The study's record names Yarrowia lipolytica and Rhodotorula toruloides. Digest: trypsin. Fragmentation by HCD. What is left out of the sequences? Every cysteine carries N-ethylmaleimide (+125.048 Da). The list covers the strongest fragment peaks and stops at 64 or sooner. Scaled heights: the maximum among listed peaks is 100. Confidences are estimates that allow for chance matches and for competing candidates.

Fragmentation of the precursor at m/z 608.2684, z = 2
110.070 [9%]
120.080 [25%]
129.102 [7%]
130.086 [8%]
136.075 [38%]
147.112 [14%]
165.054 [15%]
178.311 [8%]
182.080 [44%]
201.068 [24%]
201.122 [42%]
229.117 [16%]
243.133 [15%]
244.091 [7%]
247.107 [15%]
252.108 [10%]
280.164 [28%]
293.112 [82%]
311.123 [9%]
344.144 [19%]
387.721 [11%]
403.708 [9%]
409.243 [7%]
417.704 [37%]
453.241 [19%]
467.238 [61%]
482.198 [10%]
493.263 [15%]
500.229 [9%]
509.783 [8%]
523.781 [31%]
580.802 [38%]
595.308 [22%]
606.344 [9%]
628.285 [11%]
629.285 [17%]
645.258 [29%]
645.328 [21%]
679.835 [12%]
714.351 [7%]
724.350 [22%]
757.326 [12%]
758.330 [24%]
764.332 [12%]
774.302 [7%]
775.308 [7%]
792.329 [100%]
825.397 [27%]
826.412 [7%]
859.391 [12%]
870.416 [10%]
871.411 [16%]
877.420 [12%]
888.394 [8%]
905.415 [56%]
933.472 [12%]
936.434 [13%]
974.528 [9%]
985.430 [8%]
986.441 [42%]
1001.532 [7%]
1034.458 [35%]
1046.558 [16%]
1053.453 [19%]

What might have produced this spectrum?
HNTEYFIEY, probability 0.99

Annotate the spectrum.
* 182.080 = y1
* 311.123 = y2
* 252.108 = b2
* 482.198 = b4
* 645.258 = b5
* 792.329 = b6
* 905.415 = b7
* 1034.458 = b8
* 293.112 = y2-H2O
* 775.308 = b6-NH3
* 888.394 = b7-NH3
* 764.332 = a6
* 877.420 = a7
* 110.070 = imm H
* 120.080 = imm F
* 136.075 = imm Y

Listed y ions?
y1 and y2.

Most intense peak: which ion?
m/z 792.329: b6, the first 6 residues (HNTEYF), charge 1+.

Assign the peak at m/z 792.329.
The signal at m/z 792.329 corresponds to b6, namely the first 6 residues (HNTEYF), charge 1+.